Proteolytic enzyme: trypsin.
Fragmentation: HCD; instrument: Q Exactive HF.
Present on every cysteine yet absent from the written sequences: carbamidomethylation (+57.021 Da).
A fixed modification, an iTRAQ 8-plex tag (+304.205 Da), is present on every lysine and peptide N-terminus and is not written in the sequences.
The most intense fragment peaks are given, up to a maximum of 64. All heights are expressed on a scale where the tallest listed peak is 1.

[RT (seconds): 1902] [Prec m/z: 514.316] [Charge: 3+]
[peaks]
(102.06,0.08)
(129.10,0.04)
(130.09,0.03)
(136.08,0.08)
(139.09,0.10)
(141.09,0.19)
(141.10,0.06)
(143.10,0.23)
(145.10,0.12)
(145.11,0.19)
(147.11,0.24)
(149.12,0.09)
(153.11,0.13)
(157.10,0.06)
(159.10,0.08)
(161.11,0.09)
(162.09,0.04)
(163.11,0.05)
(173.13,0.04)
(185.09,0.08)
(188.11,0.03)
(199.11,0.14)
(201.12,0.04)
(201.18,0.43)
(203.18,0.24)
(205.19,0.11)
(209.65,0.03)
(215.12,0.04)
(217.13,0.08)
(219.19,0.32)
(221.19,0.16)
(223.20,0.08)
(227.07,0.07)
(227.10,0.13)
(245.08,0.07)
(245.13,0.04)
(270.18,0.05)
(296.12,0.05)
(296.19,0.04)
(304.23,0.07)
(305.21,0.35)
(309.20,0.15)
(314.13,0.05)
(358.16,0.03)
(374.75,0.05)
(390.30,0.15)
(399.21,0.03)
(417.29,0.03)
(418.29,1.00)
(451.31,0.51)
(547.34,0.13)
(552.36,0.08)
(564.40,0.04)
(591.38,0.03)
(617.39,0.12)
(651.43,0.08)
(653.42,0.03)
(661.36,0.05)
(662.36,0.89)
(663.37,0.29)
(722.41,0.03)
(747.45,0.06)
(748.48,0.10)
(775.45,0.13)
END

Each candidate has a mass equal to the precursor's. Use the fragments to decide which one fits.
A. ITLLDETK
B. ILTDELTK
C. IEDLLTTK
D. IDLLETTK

Select C (IEDLLTTK). Ion matches (b and y): 3 for A, 4 for B, 6 for C and 4 for D.

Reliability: 0.99
Labelled peaks: [(102.06, "Imm-E"), (305.21, "cleaved tag"), (358.16, "int. EDL"), (374.75, "y4-H2O++"), (390.30, "a1+"), (418.29, "b1+"), (451.31, "y1+"), (547.34, "b2+"), (552.36, "y2+"), (662.36, "b3+"), (747.45, "a4+"), (748.48, "y4-H2O+"), (775.45, "b4+")]